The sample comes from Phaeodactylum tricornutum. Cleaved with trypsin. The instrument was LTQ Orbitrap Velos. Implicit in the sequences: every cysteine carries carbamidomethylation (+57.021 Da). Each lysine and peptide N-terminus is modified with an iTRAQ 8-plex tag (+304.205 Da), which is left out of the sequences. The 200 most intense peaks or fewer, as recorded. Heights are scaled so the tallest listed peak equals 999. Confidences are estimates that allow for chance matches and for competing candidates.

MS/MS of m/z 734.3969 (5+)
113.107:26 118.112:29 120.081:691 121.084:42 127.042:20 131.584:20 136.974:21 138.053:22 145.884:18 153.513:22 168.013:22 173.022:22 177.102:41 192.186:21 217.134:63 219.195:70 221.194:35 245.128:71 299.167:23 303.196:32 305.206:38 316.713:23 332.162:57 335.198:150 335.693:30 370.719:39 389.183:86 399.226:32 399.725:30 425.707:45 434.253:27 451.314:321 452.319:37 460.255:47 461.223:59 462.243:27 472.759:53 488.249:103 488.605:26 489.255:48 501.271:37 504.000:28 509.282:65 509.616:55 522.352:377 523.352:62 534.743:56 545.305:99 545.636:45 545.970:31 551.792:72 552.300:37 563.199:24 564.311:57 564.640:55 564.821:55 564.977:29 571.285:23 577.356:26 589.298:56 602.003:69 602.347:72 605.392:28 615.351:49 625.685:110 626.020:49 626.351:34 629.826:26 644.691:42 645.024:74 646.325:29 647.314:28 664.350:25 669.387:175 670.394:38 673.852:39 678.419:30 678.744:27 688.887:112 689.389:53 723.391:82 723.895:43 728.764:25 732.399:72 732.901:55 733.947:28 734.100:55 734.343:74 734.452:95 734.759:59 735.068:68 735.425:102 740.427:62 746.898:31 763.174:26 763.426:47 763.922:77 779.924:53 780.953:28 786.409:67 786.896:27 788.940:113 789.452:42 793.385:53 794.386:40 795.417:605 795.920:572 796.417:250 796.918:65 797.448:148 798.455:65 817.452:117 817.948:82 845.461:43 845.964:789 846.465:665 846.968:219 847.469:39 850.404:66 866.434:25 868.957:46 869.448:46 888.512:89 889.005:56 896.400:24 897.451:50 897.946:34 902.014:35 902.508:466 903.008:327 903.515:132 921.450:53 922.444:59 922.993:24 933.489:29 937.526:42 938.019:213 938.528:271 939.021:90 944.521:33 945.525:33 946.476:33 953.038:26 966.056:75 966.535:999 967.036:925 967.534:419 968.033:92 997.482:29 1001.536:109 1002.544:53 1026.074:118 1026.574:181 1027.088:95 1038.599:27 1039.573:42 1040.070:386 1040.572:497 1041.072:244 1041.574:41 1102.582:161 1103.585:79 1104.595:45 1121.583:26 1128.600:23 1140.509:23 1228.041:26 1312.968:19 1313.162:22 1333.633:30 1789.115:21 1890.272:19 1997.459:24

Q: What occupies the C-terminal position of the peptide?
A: Lysine [K].

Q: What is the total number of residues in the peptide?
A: A total of 27 residues.

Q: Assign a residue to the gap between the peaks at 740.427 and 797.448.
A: Between the peaks lies a gap of 57.021, matching glycine (G), for which the residue mass is 57.021.

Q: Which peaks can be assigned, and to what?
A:
451.314: y1 +K
522.352: y2 +A
669.387: y3 +M(ox)
335.198: y3 2+
740.427: y4 +A
370.719: y4 2+
797.448: y5 +G
399.226: y5 2+
944.521: y6 +F
472.759: y6 2+
1001.536: y7 +G
501.271: y7 2+
1102.582: y8 +T
551.792: y8 2+
746.898: y12 2+
795.417: y13 2+ +P
868.957: y14 2+ +F
897.451: y15 2+ +G
434.253: b1 +E
564.821: b4 2+ +FKD
615.351: b5 2+ +T
688.887: b6 2+ +F
732.399: b7 2+ +S
788.940: b8 2+ +L
817.452: b9 2+ +G
845.964: b10 2+ +G
902.508: b11 2+ +L
938.019: b12 2+ +A
966.535: b13 2+ +G
1040.070: b14 2+ +F
605.392: y3-CH4SO
303.196: y3-CH4SO 2+
723.391: y4-NH3
664.350: y11-H2O 2+
786.409: y13-H2O 2+
786.896: y13-NH3 2+
217.134: int. FP-CO
245.128: int. FP
332.162: int. PFS
389.183: int. PFSG
488.249: int. PFSGV
589.298: int. PFSGVT
113.107: reporter ion
118.112: reporter ion
399.725: y5 2+ isotope
452.319: y1 isotope
489.255: int. PFSGV isotope
523.352: y2 isotope
670.394: y3 isotope
689.389: b6 2+ isotope
732.901: b7 2+ isotope
795.920: y13 2+ isotope
796.417: y13 2+ 2nd isotope
796.918: y13 2+ 3rd isotope
798.455: y5 isotope
817.948: b9 2+ isotope
846.465: b10 2+ isotope
846.968: b10 2+ 2nd isotope
847.469: b10 2+ 3rd isotope
897.946: y15 2+ isotope
903.008: b11 2+ isotope
903.515: b11 2+ 2nd isotope
938.528: b12 2+ isotope
945.525: y6 isotope
967.036: b13 2+ isotope
967.534: b13 2+ 2nd isotope
968.033: b13 2+ 3rd isotope
1002.544: y7 isotope
1040.572: b14 2+ isotope
1041.072: b14 2+ 2nd isotope
1041.574: b14 2+ 3rd isotope
1103.585: y8 isotope
1104.595: y8 2nd isotope

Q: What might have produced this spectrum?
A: EFKDTFSLGGLAGFPFSGVTGFGAM(ox)AK (99%)

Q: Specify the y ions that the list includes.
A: y1, y2, y3, y4, y5, y6, y7, y8, y12, y13, y14 and y15.

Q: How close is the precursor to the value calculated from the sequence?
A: Compared with the calculated m/z (734.3978), the error amounts to -1.2 ppm.

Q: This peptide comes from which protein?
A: Limiting CO2-inducible protein B/C beta carbonyic anhydrase domain-containing protein (pt43233, A0A173LZ50), residues 322 to 348.